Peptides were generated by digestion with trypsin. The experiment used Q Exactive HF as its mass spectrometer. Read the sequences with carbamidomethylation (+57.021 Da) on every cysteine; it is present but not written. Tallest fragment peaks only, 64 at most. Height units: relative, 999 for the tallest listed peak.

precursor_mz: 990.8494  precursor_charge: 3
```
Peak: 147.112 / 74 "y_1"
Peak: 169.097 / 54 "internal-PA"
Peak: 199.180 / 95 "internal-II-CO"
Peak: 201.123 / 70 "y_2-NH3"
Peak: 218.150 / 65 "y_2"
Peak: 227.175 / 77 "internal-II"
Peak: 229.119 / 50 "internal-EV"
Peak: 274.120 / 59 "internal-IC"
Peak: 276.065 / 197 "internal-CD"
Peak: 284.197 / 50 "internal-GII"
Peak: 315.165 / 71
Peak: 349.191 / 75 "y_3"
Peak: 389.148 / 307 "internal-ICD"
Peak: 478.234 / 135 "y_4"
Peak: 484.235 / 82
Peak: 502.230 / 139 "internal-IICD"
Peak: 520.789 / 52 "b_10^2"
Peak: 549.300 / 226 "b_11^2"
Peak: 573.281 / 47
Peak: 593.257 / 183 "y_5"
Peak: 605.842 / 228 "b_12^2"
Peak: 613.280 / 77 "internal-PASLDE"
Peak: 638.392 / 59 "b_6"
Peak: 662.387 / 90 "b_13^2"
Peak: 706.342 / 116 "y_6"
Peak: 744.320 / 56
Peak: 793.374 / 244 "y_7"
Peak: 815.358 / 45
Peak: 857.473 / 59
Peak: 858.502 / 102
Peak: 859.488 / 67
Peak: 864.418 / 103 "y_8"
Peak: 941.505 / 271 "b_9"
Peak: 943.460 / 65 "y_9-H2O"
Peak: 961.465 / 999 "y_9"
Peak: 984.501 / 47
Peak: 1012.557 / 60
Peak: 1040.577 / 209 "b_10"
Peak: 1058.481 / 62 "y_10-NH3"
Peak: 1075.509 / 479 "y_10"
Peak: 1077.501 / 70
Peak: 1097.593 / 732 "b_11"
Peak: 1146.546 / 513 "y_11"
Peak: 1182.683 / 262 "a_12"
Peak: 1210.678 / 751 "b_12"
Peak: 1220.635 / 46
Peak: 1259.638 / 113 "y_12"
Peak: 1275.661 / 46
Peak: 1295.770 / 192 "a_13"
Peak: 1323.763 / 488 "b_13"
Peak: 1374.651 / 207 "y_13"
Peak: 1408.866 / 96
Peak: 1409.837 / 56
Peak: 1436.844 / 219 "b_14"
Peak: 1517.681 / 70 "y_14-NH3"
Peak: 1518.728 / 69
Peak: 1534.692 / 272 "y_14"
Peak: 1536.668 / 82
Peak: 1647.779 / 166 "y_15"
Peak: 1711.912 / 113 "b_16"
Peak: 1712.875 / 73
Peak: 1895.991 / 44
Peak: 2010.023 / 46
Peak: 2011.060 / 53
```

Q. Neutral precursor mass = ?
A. 2969.526 Da, obtained as 3 × (m/z − 1.00728).

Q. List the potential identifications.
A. LGRPTLSSEVGIIICDIANPASLDEMAK
P(correct): 99%
Alternative assignments: none

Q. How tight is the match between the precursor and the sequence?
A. m/z calculated: 990.8473. Resulting error: +2.1 ppm.